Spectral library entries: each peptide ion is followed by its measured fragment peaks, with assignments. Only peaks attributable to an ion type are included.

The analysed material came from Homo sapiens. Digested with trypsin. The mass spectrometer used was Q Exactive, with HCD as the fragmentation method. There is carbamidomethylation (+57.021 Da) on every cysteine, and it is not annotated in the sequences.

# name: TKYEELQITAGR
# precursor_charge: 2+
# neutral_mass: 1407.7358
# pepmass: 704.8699
|| M/Z || RelativeIntensity || Annotation ||
|| 136.076 || 100.0 || imm(Y) ||
|| 158.092 || 9.5 || y1-17 ||
|| 175.119 || 9.2 || y1 ||
|| 215.114 || 8.1 || y2-17 ||
|| 232.140 || 14.2 || y2 ||
|| 242.150 || 11.9 || int(LQ) ||
|| 259.093 || 5.6 || int(EE) ||
|| 265.119 || 86.6 || int(YE-28) ||
|| 293.114 || 63.0 || int(YE) ||
|| 303.177 || 21.1 || y3 ||
|| 371.191 || 6.1 || int(ELQ) ||
|| 372.179 || 5.4 || int(EEL) ||
|| 404.226 || 52.3 || y4 ||
|| 422.155 || 29.1 || int(YEE) ||
|| 517.312 || 45.5 || y5 ||
|| 627.358 || 11.3 || y6-18 ||
|| 628.345 || 16.6 || y6-17 ||
|| 645.367 || 59.7 || y6 ||
|| 758.453 || 37.0 || y7 ||
|| 869.486 || 10.6 || y8-18 ||
|| 887.496 || 63.6 || y8 ||
|| 1016.542 || 9.0 || y9 ||
END
Confidence: 85%